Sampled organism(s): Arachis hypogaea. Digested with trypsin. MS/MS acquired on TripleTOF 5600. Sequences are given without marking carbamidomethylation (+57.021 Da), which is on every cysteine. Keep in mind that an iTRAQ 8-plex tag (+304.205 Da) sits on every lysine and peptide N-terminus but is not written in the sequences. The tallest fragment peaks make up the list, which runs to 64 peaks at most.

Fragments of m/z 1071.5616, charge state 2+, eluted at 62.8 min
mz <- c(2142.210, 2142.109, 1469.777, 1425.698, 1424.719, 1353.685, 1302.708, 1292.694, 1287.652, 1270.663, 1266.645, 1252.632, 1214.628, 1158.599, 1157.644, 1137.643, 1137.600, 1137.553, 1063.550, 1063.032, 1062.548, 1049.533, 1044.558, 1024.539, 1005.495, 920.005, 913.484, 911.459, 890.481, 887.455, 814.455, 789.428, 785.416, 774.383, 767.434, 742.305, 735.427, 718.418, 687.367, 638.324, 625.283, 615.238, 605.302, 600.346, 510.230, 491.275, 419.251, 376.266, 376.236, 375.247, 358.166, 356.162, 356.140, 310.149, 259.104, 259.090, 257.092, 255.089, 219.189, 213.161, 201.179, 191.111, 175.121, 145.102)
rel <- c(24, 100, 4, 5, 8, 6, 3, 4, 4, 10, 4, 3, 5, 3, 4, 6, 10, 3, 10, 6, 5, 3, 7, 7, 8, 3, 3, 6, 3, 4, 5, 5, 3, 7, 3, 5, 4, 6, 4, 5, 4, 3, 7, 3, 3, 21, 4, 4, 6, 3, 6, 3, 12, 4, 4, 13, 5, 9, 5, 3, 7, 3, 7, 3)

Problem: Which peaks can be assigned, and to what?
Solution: [(175.12, "y1"), (491.28, "b2"), (638.32, "y5"), (789.43, "b5"), (890.48, "b6"), (1005.50, "b7"), (1024.54, "y8"), (1062.55, "p-18(2+)"), (1063.03, "p-17(2+)"), (1137.60, "y9"), (1252.63, "y10"), (1353.69, "y11"), (1424.72, "y12"), (2142.11, "p")]

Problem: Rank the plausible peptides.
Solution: ADNLATDILSWFTQSR
Match confidence: 0.99